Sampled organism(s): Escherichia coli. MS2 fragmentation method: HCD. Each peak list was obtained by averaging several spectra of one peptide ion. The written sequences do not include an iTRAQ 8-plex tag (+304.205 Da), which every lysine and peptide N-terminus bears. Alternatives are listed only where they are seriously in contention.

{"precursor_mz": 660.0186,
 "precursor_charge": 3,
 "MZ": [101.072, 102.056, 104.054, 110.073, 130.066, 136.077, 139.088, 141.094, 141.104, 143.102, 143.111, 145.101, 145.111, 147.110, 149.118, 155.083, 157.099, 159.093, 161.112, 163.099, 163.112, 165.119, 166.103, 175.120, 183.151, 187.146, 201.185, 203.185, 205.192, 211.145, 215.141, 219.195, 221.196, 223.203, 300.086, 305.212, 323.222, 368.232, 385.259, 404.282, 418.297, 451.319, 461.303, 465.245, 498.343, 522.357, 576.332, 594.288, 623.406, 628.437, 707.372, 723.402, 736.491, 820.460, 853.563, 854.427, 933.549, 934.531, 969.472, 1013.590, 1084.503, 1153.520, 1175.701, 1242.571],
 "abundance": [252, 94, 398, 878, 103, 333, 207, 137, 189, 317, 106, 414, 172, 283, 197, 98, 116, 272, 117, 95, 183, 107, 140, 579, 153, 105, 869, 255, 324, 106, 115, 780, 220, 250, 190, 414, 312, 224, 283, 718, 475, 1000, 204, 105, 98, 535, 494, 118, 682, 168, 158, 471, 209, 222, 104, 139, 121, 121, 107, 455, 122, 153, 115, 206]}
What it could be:
#1 VGN[Deamidated]FMDDSAITAK	99%
PTMs: deamidation on N3 | Elemental formula: C72[13C]14H140N20[15N]2O28S | Monoisotopic mass: 1977.0339 Da | Share of listed intensity explained: 32% | Bond coverage: 10 of 12 | Species: Escherichia coli | Order taken from the database: M5-D6, S8-A9
Fragment ions: 104.054 Imm-M, 305.212 intact tag, 404.282 b1, 451.319 y1, 461.303 b2, 522.357 y2, 576.332 b3, 623.406 y3, 723.402 b4, 736.491 y4, 969.472 b6, 1084.503 b7, 1153.520 b8-H2O, 1242.571 b9